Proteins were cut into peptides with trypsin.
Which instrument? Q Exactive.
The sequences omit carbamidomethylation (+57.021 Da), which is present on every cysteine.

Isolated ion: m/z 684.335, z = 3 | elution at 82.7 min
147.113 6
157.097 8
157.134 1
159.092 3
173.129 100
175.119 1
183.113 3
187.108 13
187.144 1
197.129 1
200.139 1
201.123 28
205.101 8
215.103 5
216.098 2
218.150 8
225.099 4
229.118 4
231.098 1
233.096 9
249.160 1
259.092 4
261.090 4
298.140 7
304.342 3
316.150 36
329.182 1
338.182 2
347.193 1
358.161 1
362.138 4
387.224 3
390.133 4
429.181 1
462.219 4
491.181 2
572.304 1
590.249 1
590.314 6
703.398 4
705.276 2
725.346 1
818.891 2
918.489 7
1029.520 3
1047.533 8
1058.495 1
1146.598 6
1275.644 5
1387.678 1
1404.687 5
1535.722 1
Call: SLDVTMEEVESQIKDEAK
Probability: 99%
PTMs: none
Molecular formula: C85H143N21O35S
Monoisotopic mass: 2049.9776 Da
Share of listed intensity explained: 89%
Backbone bonds with an ion: 15 of 17
Order not fixed by the main ion series: S1-L2, S11-Q12
Peak identities: 147.113 y1 | 218.150 y2 | 347.193 y3 | 462.219 y4 | 590.314 y5 | 703.398 y6 | 918.489 y8 | 1047.533 y9 | 1146.598 y10 | 1275.644 y11 | 1404.687 y12 | 1535.722 y13 | 818.891 y14^2 | 201.123 b2 | 316.150 b3 | 200.139 y2-H2O | 329.182 y3-H2O | 572.304 y5-H2O | 1029.520 y9-H2O | 183.113 b2-H2O | 298.140 b3-H2O | 173.129 a2 | 187.108 int DV-CO | 205.101 int TM-CO | 215.103 int DV | 216.098 int SQ | 229.118 int LD | 231.098 int EE-CO | 233.096 int TM | 259.092 int EE | 261.090 int ME | 358.161 int EEV | 362.138 int TME | 390.133 int MEE | 491.181 int TMEE